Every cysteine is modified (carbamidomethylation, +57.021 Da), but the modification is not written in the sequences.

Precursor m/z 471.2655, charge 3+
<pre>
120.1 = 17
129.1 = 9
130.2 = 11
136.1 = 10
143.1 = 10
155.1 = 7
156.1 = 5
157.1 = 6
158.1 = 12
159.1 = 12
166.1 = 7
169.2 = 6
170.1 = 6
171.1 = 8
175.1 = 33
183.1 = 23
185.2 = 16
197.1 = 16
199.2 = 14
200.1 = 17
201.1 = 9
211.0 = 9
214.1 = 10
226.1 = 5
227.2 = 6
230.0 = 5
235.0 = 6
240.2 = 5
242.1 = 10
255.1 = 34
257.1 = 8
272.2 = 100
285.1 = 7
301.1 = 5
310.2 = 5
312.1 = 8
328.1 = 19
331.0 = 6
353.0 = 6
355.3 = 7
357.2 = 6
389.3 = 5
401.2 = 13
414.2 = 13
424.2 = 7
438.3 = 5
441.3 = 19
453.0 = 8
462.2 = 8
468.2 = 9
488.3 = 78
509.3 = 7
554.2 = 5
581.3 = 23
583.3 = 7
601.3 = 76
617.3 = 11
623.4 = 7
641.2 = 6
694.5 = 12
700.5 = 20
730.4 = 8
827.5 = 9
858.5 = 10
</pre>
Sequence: AQQLISAVLSEPR (99%)
PTMs: none
Formula: C61H106N18O20
Calculated monoisotopic mass: 1410.7831 Da
Error: -5.9 ppm
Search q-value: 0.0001
Protein: K Homology domain-containing protein (AB1Y20_010842, A0AB34IPN5)
Protein positions: 97-109
Protein's organism: Prymnesium parvum
Residues the ladder does not order: A1-Q2
Fragment matches:
- 157.1: y1-H2O
- 158.1: y1-NH3
- 175.1: y1
- 183.1: b2-NH3
- 200.1: b2
- 272.2: y2
- 310.2: b3-H2O
- 328.1: b3
- 401.2: y3
- 424.2: b4-NH3
- 441.3: b4
- 488.3: y4
- 554.2: b5
- 583.3: y5-H2O
- 601.3: y5
- 623.4: b6-H2O
- 641.2: b6
- 700.5: y6
- 858.5: y8

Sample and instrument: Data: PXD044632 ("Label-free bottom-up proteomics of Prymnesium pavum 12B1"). organism=Prymnesium parvum. Proteins were cut into peptides with trypsin. Note that the data were acquired on Orbitrap Fusion with HCD fragmentation. Fragment masses are of low resolution, good to about 0.5 m/z.